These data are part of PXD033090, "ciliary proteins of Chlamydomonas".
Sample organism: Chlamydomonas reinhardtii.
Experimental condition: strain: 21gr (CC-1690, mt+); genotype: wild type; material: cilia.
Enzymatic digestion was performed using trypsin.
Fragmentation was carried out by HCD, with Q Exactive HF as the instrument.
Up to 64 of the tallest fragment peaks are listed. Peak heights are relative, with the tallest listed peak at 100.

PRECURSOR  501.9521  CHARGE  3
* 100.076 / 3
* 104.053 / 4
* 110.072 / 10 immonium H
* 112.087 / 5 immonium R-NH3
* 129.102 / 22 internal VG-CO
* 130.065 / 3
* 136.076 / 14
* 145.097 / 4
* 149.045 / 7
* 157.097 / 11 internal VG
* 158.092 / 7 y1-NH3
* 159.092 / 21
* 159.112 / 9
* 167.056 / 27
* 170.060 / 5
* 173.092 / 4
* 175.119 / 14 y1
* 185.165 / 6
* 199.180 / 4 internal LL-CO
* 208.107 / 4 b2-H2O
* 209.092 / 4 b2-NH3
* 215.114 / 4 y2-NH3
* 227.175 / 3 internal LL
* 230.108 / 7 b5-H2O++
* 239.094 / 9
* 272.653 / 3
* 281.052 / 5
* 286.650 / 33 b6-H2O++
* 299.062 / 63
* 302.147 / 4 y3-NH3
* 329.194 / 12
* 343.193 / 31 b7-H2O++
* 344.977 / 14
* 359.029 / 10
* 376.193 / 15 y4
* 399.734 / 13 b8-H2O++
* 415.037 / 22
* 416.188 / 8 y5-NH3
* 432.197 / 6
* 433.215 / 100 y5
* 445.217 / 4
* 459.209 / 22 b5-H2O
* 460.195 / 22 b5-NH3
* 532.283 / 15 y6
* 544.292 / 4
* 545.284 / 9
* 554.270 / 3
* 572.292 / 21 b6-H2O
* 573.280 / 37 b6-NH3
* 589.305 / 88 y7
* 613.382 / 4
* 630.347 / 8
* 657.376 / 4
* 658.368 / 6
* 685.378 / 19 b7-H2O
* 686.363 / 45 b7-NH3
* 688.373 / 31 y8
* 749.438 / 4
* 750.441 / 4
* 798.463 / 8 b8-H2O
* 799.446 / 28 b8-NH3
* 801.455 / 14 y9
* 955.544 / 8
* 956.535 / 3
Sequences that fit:
#1 QPGGHLLLVGVGGSGR | high
Modifications: none
Matched intensity: 68%
Backbone bonds with an ion: 7 of 15
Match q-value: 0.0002
Taxon: Chlamydomonas reinhardtii